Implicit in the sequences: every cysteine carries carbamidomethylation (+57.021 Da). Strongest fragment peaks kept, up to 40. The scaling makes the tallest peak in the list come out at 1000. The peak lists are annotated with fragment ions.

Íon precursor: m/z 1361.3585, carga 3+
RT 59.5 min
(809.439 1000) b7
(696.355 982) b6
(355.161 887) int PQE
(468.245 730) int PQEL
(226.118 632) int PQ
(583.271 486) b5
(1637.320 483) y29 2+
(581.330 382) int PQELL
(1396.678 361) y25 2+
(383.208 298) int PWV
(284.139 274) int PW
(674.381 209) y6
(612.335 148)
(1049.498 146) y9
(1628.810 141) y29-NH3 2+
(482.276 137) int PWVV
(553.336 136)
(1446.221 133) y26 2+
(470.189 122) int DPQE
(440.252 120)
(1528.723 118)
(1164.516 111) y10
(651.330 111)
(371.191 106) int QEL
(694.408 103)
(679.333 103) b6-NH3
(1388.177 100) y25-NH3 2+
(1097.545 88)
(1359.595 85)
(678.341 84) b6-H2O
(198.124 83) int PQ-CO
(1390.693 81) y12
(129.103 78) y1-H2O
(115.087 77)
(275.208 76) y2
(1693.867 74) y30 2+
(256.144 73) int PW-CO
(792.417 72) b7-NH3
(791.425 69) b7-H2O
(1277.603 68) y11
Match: LDPQELLPWVVPNNQGIAQEEALHLIDEMDLNGDKK, probability 0.90
Formula: C180H285N47O59S | Monoisotopic mass: 4081.0466 Da | Error: +1.7 ppm | Bond coverage: 11 of 35 | Species: Homo sapiens | Order not fixed by the main ion series: L1-E5, P8-V10, P12-H24, E28-D30, L31-D34

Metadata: The biological material was derived from Homo sapiens. Protease for the digest: trypsin. Peptides were fragmented with HCD.